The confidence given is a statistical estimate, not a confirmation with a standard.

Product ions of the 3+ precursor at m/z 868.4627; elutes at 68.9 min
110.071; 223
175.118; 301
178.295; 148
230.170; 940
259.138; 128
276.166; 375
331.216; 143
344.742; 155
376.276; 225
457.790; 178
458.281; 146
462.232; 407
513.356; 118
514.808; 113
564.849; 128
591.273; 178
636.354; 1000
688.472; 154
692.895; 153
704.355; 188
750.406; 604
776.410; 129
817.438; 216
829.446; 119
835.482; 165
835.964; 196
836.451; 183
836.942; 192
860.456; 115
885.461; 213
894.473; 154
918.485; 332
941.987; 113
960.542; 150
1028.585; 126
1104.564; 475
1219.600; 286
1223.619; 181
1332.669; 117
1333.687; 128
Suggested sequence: (tmt)-TK(tmt)PENQDIDWTLLEGETR (confidence 0.99)
Modifications: a TMT 6/10/11-plex tag on the N-terminus and a TMT 6/10/11-plex tag on K2
Elemental formula: C108[13C]8H185N27[15N]2O38
Monoisotopic mass: 2602.3644 Da
Precursor mass error: +0.7 ppm
Intensity explained: 71%
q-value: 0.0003
Observed mass: 2602.366 Da
Order taken from the database: P3-E4, Q6-D7, G15-E16
Labelled peaks:
175.118 → y1
276.166 → y2
462.232 → y4
591.273 → y5
704.355 → y6
817.438 → y7
918.485 → y8
1104.564 → y9
1219.600 → y10
1332.669 → y11
331.216 → b1
688.472 → b2
344.742 → b2++
457.790 → b4++
514.808 → b5++
636.354 → b7++
692.895 → b8++
750.406 → b9++
259.138 → y2-NH3
885.461 → b11-NH3++
941.987 → b12-NH3++
230.170 → whole tag

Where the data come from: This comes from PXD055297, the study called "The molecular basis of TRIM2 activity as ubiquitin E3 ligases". Species listed for the study: Homo sapiens and Mus musculus. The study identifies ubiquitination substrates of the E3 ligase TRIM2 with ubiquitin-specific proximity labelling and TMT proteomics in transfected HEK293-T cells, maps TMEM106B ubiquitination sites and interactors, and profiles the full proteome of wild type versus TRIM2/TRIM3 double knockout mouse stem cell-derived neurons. Conditions of this sample: method: TMT isobaric labelling, high pH reversed-phase fractionation, nanoLC-MS/MS DDA; fraction: fraction 10. Digestion was done with trypsin. Which fragmentation method? HCD.